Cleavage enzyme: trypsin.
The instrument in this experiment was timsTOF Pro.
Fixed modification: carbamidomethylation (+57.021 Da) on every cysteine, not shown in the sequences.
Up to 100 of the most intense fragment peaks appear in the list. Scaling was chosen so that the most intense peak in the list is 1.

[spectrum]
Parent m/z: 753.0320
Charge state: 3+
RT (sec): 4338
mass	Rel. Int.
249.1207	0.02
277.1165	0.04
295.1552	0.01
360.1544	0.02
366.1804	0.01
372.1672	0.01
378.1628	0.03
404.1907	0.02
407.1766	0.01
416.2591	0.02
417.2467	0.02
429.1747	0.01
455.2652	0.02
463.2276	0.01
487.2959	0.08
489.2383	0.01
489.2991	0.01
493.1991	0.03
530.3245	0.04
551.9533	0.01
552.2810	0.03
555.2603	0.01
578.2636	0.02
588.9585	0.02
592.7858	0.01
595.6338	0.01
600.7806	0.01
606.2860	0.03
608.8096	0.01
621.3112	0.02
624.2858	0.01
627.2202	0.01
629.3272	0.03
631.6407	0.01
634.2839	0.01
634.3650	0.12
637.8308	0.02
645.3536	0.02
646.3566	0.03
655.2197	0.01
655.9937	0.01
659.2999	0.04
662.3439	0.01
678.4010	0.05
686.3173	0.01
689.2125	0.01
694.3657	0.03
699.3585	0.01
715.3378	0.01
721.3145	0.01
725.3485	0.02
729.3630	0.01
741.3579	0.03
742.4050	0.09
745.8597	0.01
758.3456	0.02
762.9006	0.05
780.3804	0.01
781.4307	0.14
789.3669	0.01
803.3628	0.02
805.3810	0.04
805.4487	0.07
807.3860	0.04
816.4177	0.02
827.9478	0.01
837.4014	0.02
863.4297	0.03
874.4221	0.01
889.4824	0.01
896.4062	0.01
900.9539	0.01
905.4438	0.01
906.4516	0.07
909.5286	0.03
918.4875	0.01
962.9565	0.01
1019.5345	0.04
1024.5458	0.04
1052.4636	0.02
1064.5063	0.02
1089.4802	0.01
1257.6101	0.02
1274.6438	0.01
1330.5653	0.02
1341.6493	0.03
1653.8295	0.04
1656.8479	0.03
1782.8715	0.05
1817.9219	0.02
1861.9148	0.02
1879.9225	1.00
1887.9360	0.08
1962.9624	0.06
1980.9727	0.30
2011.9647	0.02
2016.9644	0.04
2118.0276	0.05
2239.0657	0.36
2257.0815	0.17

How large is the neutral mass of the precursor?
2256.074 Da, calculated as (m/z − 1.00728) × 3.

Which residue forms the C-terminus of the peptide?
Arginine, symbol R.

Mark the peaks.
416.2591 -> y4; 487.2959 -> y5 +A; 634.3650 -> y6 +F; 781.4307 -> y7 +F; 909.5286 -> y8 +K; 455.2652 -> y8^2; 1024.5458 -> y9 +D; 1274.6438 -> y11 +SY; 637.8308 -> y11^2; 694.3657 -> y12^2 +L; 762.9006 -> y13^2 +H; 1653.8295 -> y14 +E; 1782.8715 -> y15 +E; 1879.9225 -> y16 +P; 1980.9727 -> y17 +T; 277.1165 -> b2 +EF; 378.1628 -> b3 +T; 1257.6101 -> y11-NH3; 1861.9148 -> y16-H2O; 1962.9624 -> y17-H2O; 360.1544 -> b3-H2O; 1052.4636 -> b9-H2O; 1330.5653 -> b11-H2O; 803.3628 -> b13-H2O^2; 249.1207 -> a2; 2257.0815 -> precursor; 366.1804 -> int FFA; 493.1991 -> int PEEH; 606.2860 -> int PEEHL

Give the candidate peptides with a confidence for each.
EFTPEEHLSYDKFFAAVAR - secure, 99%

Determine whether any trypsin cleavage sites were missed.
Count: 1. Location: after K12.